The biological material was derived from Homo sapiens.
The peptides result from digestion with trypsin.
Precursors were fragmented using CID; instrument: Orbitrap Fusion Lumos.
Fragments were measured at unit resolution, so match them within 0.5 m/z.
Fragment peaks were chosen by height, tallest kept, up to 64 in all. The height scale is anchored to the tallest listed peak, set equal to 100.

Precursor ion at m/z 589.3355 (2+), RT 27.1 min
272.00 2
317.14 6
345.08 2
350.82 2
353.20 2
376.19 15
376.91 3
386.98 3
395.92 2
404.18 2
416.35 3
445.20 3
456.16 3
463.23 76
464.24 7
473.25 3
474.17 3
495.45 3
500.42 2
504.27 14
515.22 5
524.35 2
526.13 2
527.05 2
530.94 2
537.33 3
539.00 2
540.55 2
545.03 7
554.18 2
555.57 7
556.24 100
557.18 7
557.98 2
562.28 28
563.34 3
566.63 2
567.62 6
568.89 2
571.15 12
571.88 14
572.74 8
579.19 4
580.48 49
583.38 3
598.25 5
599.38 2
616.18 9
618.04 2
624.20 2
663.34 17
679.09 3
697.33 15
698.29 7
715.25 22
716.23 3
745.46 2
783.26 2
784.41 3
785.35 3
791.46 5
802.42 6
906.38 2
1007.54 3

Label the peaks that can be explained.
376.19 [y1], 463.23 [y2], 464.24 [y2 iso1], 504.27 [y7^2], 515.22 [b5], 562.28 [y3], 563.34 [y3 iso1], 580.48 [p-H2O^2], 598.25 [b6-H2O], 599.38 [b6-H2O iso1], 616.18 [b6], 663.34 [y4], 697.33 [b7-H2O], 715.25 [b7], 716.23 [b7 iso1], 785.35 [b8-NH3], 791.46 [y5], 802.42 [b8], 906.38 [y6], 1007.54 [y7]

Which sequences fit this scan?
* AVTDQTVSK[+229.1629], probability 99%